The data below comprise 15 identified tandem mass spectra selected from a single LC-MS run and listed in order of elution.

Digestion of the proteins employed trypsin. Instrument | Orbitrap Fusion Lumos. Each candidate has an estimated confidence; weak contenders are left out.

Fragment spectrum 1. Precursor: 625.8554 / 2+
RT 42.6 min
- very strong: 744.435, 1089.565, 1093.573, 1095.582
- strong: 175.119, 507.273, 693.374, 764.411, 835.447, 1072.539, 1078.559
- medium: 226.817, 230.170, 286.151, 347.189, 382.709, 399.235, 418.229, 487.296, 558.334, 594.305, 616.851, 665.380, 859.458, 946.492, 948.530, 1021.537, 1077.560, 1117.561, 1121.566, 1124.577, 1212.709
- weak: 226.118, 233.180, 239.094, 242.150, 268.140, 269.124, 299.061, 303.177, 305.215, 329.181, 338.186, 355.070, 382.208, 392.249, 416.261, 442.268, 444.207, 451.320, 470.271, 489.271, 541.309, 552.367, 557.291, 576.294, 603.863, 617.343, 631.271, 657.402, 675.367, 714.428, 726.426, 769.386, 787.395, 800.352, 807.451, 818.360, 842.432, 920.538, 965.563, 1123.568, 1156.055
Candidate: [TMTpro]-SDSVAALQR
Estimated probability: 0.99
Other contenders: none
Fragment matches: y1 (175.119); int. VAA (242.150); y2-NH3 (286.151); y2 (303.177); intact tag (305.215); int. SVAA (329.181); b1 (392.249); y3-NH3 (399.235); y3 (416.261); y4-NH3 (470.271); y4 (487.296); b2 (507.273); y5-NH3 (541.309); y5 (558.334); b3-H2O (576.294); b3 (594.305); precursor-H2O^2 (616.851); precursor-NH3^2 (617.343); y6 (657.402); a4 (665.380); b4-H2O (675.367); b4 (693.374); y7-H2O (726.426); y7 (744.435); b5 (764.411); a6 (807.451); b6 (835.447); y8-NH3 (842.432); y8 (859.458); a7 (920.538); b7 (948.530)

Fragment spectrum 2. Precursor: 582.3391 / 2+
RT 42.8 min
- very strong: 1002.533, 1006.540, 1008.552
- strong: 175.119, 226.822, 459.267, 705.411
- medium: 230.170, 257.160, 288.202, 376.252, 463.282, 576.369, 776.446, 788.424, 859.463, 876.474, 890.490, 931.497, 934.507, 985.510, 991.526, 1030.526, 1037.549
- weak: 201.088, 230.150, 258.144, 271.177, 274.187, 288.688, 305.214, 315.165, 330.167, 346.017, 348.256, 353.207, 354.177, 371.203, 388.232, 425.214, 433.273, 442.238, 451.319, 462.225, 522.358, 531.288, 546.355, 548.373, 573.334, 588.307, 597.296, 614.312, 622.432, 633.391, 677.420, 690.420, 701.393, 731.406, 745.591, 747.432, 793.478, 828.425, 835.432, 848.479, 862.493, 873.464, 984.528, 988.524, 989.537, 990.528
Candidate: [TMTpro]-ASLEANVR
Estimated probability: 0.99
Other contenders: none
Fragment matches: y1 (175.119); y2-NH3 (257.160); y2 (274.187); intact tag (305.214); int. SLE (330.167); a1 (348.256); y3-NH3 (371.203); b1 (376.252); y3 (388.232); y4-NH3 (442.238); y4 (459.267); b2 (463.282); a3 (548.373); precursor-H2O^2 (573.334); b3 (576.369); y5 (588.307); y6 (701.393); b4 (705.411); b5 (776.446); y7 (788.424); a6 (862.493); b6-NH3 (873.464); b6 (890.490)

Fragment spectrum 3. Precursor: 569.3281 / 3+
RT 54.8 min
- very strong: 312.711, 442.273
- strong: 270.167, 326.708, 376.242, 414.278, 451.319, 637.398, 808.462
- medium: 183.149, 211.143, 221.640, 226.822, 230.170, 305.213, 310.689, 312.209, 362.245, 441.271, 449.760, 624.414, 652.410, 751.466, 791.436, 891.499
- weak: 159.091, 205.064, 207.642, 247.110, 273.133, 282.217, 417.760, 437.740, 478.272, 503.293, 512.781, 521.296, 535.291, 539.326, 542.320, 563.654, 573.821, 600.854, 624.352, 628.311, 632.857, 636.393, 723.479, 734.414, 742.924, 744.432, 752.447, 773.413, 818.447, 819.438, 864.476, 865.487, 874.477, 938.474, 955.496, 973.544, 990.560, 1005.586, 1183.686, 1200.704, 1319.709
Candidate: [TMTpro]-HPLVM[Oxidation]GNWK[TMTpro]
Estimated probability: 0.99
Other contenders: none
Fragment matches: imm W (159.091); int. PL-CO (183.149); int. M[Oxidation]G (205.064); int. PL (211.143); b1^2 (221.640); int. VM[Oxidation] (247.110); b2^2 (270.167); intact tag (305.213); y2-NH3^2 (310.689); b3^2 (326.708); b4^2 (376.242); a1 (414.278); b1 (442.273); b5^2 (449.760); y1 (451.319); b6^2 (478.272); b7^2 (535.291); b2 (539.326); precursor-NH3^3 (563.654); y8-CH4SO^2 (600.854); a3 (624.414); int. PLVM[Oxidation]GN (628.311); y8^2 (632.857); y2 (637.398); b3 (652.410); y3-NH3 (734.414); y4-NH3 (791.436); y4 (808.462); y5-CH4SO (891.499); y5-NH3 (938.474); y5 (955.496); b7-CH4SO (1005.586); y8-CH4SO (1200.704)

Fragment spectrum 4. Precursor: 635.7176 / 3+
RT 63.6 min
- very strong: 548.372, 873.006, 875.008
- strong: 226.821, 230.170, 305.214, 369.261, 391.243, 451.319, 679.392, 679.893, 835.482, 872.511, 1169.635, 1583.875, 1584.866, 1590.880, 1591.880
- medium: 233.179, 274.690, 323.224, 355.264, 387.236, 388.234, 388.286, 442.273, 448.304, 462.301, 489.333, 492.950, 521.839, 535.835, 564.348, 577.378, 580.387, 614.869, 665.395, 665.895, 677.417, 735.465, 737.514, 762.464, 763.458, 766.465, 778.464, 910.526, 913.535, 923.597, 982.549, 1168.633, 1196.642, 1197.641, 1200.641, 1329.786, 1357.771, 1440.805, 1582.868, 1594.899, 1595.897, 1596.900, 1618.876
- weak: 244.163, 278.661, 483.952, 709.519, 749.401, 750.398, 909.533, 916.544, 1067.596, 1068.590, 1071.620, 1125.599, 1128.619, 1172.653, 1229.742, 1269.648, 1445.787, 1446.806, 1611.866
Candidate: [TMTpro]-K[TMTpro]WFGTEPK[TMTpro]
Estimated probability: 0.99
Other contenders: none
Fragment matches: y2^2 (274.690); intact tag (305.214); b1^2 (369.261); y1 (451.319); b2^2 (462.301); b3^2 (535.835); y2 (548.372); b4^2 (564.348); b5^2 (614.869); y3 (677.417); b6^2 (679.392); b6^2 iso1 (679.893); a1 (709.519); b1 (737.514); y4 (778.464); y5 (835.482); b2 (923.597); y6 (982.549); y7 (1168.633); y7 iso1 (1169.635); a6 (1329.786); b6 (1357.771)

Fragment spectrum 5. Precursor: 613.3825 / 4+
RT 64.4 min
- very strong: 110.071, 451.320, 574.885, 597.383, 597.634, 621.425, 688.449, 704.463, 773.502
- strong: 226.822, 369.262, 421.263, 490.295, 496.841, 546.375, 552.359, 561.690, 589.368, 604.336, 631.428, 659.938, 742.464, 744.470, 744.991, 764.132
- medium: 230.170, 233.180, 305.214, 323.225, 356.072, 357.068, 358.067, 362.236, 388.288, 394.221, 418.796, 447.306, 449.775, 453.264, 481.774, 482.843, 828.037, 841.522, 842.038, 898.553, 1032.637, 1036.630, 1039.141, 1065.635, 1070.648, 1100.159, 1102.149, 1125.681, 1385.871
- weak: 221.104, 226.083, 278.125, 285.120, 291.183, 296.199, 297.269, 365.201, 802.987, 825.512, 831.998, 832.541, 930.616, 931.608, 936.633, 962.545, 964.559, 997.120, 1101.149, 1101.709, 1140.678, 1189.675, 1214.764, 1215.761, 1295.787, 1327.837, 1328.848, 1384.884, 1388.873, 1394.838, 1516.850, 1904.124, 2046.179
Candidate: [TMTpro]-K[TMTpro]VGVVGIGGLGHM[Oxidation]GIK[TMTpro]
Estimated probability: 0.99
Other contenders: none
Fragment matches: imm H (110.071); intact tag (305.214); b1^2 (369.262); b2^2 (418.796); y5-CH4SO^2 (421.263); b3^2 (447.306); y6-CH4SO^2 (449.775); y1 (451.320); y5^2 (453.264); y6^2 (481.774); b4^2 (496.841); b5^2 (546.375); b12^3 (561.690); b6^2 (574.885); precursor-CH4SO^4 (597.383); precursor-CH4SO^4 iso1 (597.634); y3 (621.425); b7^2 (631.428); b8^2 (659.938); b9^2 (688.449); y4-CH4SO (704.463); b10^2 (744.991); b11^2 (773.502); y5-CH4SO (841.522); b12^2 (842.038); y6 (962.545); y9 (1189.675); y12-CH4SO (1394.838)

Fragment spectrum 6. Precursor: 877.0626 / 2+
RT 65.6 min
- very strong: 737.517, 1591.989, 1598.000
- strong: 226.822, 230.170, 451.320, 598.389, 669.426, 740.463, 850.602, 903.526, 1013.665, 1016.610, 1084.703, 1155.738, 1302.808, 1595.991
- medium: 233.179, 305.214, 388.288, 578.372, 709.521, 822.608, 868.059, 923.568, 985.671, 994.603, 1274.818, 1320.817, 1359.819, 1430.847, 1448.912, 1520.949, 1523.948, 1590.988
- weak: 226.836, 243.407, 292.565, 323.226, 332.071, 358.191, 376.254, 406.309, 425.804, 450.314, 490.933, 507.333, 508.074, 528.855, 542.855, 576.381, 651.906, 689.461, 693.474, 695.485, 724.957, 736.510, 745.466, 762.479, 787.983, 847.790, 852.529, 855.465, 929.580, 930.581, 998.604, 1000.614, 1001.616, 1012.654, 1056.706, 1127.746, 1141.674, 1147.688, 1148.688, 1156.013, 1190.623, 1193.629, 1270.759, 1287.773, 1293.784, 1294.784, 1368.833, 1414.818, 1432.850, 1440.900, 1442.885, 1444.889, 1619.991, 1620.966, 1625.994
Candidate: [TMTpro]-K[TMTpro]IYAAFK[TMTpro]
Estimated probability: 0.99
Other contenders: none
Fragment matches: intact tag (305.214); y1 (451.320); b4^2 (542.855); b5^2 (578.372); y2 (598.389); b6^2 (651.906); y3 (669.426); a1 (709.521); b1 (737.517); y4 (740.463); a2 (822.608); b2 (850.602); precursor-H2O^2 (868.059); y5 (903.526); a3 (985.671); b3 (1013.665); y6 (1016.610); a4 (1056.706); b4 (1084.703); a5 (1127.746); b5 (1155.738); a6 (1274.818); b6 (1302.808)

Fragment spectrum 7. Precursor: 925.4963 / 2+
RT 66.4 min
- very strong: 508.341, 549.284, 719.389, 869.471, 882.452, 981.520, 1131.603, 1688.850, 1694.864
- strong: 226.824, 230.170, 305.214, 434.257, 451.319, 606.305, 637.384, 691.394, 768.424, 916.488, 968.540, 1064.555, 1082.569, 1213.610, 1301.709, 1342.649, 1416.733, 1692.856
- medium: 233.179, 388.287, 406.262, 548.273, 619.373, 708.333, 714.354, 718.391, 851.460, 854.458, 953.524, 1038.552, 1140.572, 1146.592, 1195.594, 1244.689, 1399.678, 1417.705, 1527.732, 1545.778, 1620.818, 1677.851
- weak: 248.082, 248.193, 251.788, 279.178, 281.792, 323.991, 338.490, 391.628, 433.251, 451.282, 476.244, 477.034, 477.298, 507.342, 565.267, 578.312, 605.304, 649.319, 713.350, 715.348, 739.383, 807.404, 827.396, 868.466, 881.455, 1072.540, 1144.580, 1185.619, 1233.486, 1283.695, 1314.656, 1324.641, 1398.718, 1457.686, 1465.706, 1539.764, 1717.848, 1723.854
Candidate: [TMTpro]-EDGIYVTMEGK[TMTpro]
Estimated probability: 0.99
Other contenders: none
Fragment matches: intact tag (305.214); a1 (406.262); b1 (434.257); y1 (451.319); y2 (508.341); b2 (549.284); a3 (578.312); b3 (606.305); y3-H2O (619.373); y3 (637.384); a4 (691.394); b4 (719.389); y4 (768.424); y5-H2O (851.460); a5 (854.458); y5 (869.471); b5 (882.452); precursor-H2O^2 (916.488); a6 (953.524); y6 (968.540); b6 (981.520); b7-H2O (1064.555); b7 (1082.569); y7 (1131.603); a8 (1185.619); b8-H2O (1195.594); b8 (1213.610); y8 (1244.689); y9-H2O (1283.695); y9 (1301.709); a9 (1314.656); b9-H2O (1324.641); b9 (1342.649); y10-H2O (1398.718); b10 (1399.678); y10 (1416.733)

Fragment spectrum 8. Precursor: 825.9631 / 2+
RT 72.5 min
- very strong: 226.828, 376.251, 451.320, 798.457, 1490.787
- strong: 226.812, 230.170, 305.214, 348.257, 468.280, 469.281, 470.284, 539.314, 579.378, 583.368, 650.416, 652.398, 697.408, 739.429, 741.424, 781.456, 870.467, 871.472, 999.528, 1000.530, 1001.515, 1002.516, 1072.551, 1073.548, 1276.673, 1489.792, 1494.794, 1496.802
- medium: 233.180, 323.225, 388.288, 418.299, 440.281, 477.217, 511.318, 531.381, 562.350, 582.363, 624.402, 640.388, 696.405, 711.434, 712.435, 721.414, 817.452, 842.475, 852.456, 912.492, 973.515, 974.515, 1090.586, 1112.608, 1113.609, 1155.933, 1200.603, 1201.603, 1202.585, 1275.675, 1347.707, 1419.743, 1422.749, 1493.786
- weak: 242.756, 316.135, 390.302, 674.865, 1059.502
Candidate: [TMTpro]-AYLSMMAQK[TMTpro]
Estimated probability: 0.99
Other contenders: none
Fragment matches: intact tag (305.214); a1 (348.257); b1 (376.251); y1 (451.320); a2 (511.318); b2 (539.314); y2-NH3 (562.350); y2 (579.378); a3 (624.402); y3 (650.416); b3 (652.398); a4 (711.434); b4-H2O (721.414); b4 (739.429); y4 (781.456); precursor-NH3^2 (817.452); a5 (842.475); b5-H2O (852.456); b5 (870.467); b5 iso1 (871.472); y5 (912.492); a6 (973.515); y6 (999.528); b6 (1001.515); b7 (1072.551); y7 (1112.608); b8 (1200.603); b8 iso1 (1201.603); y8 (1275.675)

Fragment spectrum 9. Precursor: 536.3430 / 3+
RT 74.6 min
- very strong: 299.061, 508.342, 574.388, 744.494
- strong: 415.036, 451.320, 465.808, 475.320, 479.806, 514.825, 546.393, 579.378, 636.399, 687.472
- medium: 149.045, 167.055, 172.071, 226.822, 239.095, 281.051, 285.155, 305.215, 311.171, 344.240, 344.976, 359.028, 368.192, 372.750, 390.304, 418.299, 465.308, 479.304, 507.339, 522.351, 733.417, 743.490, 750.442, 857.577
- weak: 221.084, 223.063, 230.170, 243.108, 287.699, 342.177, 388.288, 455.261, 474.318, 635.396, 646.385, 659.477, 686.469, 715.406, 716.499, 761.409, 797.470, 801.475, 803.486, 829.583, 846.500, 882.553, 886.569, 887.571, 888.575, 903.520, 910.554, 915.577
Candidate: [TMTpro]-IGVLGLNGAGK[TMTpro]
Estimated probability: 0.99
Other contenders: none
Fragment matches: int. NG (172.071); int. NGA (243.108); int. GLN (285.155); intact tag (305.215); int. GLNG (342.177); a1 (390.304); b1 (418.299); y1 (451.320); b2 (475.320); y2 (508.342); a3 (546.393); b3 (574.388); y3 (579.378); y4 (636.399); a4 (659.477); b4 (687.472); a5 (716.499); y5-NH3 (733.417); b5 (744.494); y5 (750.442); a6 (829.583); y6-NH3 (846.500); b6 (857.577); y7-NH3 (903.520)

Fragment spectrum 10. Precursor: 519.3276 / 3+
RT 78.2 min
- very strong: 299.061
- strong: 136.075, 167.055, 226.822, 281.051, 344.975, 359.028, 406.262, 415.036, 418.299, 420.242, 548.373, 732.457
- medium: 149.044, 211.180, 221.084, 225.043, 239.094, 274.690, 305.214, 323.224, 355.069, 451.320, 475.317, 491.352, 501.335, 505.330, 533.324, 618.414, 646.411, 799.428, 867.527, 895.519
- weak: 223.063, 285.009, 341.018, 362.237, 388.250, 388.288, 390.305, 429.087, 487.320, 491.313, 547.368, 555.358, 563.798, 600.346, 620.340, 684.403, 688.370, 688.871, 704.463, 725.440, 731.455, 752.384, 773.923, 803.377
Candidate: [TMTpro]-LSLNYLPK[TMTpro]
Estimated probability: 0.99
Other contenders: none
Fragment matches: imm Y (136.075); y2^2 (274.690); intact tag (305.214); a1 (390.305); b1 (418.299); y1 (451.320); b2-H2O (487.320); b2 (505.330); y2 (548.373); b3 (618.414); a4 (704.463); b4 (732.457); a5 (867.527); b5 (895.519)

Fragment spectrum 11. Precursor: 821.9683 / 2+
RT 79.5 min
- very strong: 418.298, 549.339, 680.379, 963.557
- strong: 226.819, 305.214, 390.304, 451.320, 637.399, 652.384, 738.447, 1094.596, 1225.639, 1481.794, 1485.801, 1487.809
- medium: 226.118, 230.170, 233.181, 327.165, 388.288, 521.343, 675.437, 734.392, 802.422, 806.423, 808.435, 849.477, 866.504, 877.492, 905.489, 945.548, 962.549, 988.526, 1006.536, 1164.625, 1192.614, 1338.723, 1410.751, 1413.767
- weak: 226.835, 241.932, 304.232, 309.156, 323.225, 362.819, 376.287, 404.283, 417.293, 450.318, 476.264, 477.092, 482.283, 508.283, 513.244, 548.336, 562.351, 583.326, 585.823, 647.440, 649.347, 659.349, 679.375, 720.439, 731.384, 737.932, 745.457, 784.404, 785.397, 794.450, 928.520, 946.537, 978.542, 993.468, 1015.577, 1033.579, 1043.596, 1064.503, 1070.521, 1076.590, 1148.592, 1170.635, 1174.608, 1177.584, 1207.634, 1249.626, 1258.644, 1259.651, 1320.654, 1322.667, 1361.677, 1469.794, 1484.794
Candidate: [TMTpro]-IMMPQTWK[TMTpro]
Estimated probability: 0.99
Other contenders: none
Fragment matches: int. PQ (226.118); intact tag (305.214); int. PQT-H2O (309.156); int. PQT (327.165); a1 (390.304); b1 (418.298); y1 (451.320); y5^2 (482.283); int. PQTW (513.244); a2 (521.343); b2 (549.339); y2 (637.399); a3 (652.384); b3 (680.379); y3-H2O (720.439); y3 (738.447); y4-NH3 (849.477); y4 (866.504); a5 (877.492); b5 (905.489); y5-H2O (945.548); y5-NH3 (946.537); y5 (963.557); a6 (978.542); b6-H2O (988.526); b6 (1006.536); y6-H2O (1076.590); y6 (1094.596); a7 (1164.625); b7-H2O (1174.608); b7 (1192.614); y7-H2O (1207.634); y7 (1225.639)

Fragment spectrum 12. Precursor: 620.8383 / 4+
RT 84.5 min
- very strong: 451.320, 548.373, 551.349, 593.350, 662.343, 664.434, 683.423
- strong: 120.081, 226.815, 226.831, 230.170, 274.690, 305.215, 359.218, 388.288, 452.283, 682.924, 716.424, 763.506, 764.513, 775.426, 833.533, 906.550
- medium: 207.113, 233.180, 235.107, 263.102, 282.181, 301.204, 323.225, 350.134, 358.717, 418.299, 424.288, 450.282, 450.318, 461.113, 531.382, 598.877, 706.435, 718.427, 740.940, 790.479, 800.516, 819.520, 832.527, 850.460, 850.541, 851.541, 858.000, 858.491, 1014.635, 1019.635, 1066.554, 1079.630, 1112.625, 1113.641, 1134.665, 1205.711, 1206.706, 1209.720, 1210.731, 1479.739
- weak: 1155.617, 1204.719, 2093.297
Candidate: [TMTpro]-DAGNIIIDDDDISLLPLHAR
Estimated probability: 0.90
Other contenders: none
Fragment matches: intact tag (305.215); y5 (593.350); b4 (662.343); y6 (706.435); b5 (775.426); y7 (819.520); y8 (906.550); y9 (1019.635); y10 (1134.665); y13 (1479.739)

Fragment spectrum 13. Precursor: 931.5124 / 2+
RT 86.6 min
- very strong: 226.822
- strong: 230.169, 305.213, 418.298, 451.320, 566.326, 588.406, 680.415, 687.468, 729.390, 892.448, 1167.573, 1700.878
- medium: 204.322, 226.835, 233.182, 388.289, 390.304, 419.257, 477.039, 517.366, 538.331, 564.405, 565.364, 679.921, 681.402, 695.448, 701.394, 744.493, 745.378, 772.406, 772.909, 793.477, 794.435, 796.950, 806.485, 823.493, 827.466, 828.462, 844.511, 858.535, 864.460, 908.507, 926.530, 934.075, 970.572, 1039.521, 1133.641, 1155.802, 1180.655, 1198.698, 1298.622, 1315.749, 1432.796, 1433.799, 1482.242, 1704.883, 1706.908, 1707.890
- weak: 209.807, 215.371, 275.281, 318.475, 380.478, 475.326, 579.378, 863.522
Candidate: [TMTpro]-NFYYFQMLK[TMTpro]
Estimated probability: 0.99
Other contenders: none
Fragment matches: intact tag (305.213); b1 (419.257); y1 (451.320); a2 (538.331); y2 (564.405); b2 (566.326); y3 (695.448); a3 (701.394); b3 (729.390); a4 (864.460); b4 (892.448); y5 (970.572); b5 (1039.521); y6 (1133.641); b6 (1167.573); b7 (1298.622)

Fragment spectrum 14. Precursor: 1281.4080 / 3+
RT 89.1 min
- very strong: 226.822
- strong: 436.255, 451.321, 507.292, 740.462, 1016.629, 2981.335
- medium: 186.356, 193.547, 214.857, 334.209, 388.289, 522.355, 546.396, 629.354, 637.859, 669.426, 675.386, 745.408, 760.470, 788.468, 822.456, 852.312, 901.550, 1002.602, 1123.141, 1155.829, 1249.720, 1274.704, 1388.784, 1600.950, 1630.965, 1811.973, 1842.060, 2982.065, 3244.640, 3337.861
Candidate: [TMTpro]-MAPALLTGNTIVIK[TMTpro]PSEFTPNNAIAFAK[TMTpro]
Estimated probability: 0.90
Other contenders: none
Fragment matches: b1 (436.255); y1 (451.321); b2 (507.292); y2 (522.355); int. IK[TMTpro] (546.396); y3 (669.426); b4 (675.386); y4 (740.462); a5 (760.470); b5 (788.468); b6 (901.550); b7 (1002.602); b14^2 (1016.629); y9 (1249.720); b10 (1274.704)

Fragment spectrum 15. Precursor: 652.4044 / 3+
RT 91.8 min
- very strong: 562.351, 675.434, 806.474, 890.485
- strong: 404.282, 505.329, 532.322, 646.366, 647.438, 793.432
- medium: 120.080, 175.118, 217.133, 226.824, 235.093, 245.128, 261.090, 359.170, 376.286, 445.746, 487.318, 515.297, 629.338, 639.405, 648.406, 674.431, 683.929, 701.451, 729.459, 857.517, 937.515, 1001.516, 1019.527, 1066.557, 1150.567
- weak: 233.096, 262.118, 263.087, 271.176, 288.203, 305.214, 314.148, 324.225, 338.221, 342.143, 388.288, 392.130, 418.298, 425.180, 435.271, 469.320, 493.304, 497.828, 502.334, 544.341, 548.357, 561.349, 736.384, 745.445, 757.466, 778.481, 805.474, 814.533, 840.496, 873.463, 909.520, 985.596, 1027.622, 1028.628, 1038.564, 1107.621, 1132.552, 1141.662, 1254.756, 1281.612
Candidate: [TMTpro]-LSPVLNGLQNLTLLR
Estimated probability: 0.90
Other contenders: none
Fragment matches: y1 (175.118); y2-NH3 (271.176); y2 (288.203); intact tag (305.214); b1 (418.298); b2-H2O (487.318); y4 (502.334); b2 (505.329); b4 (701.451); y6 (729.459); b5 (814.533); y7-NH3 (840.496); y7 (857.517); b7 (985.596); y9 (1027.622); y9 iso1 (1028.628); y10 (1141.662); y11 (1254.756)
Further peaks fit a co-eluting peptide: [TMTpro]-VTGIMMEPFNPFLR (3+, m/z 652.68): y3 (435.271); y4 (532.322); b3 (562.351); y5 (646.366); b4 (675.434); y6 (793.432); b5 (806.474); y7 (890.485); b6 (937.515); y8 (1019.527); b7 (1066.557); y9 (1150.567); y10 (1281.612)